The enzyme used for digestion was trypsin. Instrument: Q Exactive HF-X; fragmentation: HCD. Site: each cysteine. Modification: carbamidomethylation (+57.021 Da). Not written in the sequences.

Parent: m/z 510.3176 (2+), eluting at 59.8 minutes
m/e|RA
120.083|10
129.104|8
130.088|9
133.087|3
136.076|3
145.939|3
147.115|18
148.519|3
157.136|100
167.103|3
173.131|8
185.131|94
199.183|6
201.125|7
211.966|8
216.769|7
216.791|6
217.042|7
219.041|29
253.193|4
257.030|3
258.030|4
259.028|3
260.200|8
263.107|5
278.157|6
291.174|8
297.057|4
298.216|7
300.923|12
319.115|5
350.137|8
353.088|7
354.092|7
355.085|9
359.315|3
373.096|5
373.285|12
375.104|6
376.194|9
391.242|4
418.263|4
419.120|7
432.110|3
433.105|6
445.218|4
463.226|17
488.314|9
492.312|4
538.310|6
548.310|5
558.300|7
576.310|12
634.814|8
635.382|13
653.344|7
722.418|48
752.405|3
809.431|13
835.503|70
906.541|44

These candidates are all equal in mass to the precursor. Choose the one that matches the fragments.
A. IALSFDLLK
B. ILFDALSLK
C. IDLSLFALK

A
Matched b and y ions stand at 10 for A, 3 for B and 3 for C.

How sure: firm
Explained peaks: 120.083: F immonium | 129.104: y1-H2O | 130.088: y1-NH3 | 147.115: y1 | 157.136: a2 | 173.131: int LS-CO | 185.131: b2 | 201.125: int LS | 260.200: y2 | 263.107: int FD | 298.216: b3 | 350.137: int SFD | 373.285: y3 | 376.194: int FDL | 463.226: int LSFD | 488.314: y4 | 635.382: y5 | 722.418: y6 | 835.503: y7 | 906.541: y8